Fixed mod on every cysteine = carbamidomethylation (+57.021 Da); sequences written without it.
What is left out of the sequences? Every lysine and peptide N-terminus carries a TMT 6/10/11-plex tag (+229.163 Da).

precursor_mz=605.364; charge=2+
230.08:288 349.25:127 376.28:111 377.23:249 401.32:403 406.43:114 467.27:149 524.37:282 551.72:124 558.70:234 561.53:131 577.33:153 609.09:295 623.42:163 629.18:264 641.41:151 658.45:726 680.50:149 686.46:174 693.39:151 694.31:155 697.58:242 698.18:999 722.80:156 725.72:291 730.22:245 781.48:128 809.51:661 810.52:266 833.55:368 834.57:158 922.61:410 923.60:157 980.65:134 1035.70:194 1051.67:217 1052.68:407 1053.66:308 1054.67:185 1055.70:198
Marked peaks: 401.32 [y3]; 686.46 [y6]; 833.55 [y7]; 377.23 [b1]; 524.37 [b2]; 623.42 [b3]; 680.50 [b4]; 809.51 [b5]; 922.61 [b6]; 1035.70 [b7]; 349.25 [a1]; 781.48 [a5]; 810.52 [b5+i]; 834.57 [y7+i]; 923.60 [b6+i]
Best match: FFVGEIIR - 0.99
Chemical formula: C56[13C]4H93N12[15N]O13
Share of listed intensity explained: 38%
Bonds covered: 7 of 7
Source protein: GTPase Era (PECAL_1P30320, A0A8J2WUV9)
Taxon: Pelagomonas calceolata
Order taken from the database: none

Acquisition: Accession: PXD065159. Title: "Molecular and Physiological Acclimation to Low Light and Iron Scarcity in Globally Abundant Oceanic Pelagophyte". In terms of species, the sample is from Pelagomonas calceolata. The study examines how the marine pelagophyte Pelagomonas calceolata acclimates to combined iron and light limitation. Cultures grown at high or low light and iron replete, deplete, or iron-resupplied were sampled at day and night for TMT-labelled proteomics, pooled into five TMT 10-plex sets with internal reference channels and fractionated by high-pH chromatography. Sample details: strain: CCMP1756; material: cells; medium: Aquil synthetic seawater; mixed conditions: iron replete, deplete and resupply at high and low light, day and night, plus pooled reference; fraction: 9. The protein sample was treated with trypsin for digestion. Instrument used: LTQ Orbitrap Velos. Fragmentation used: CID. Low-resolution MS/MS; allow 0.5 m/z on fragment masses.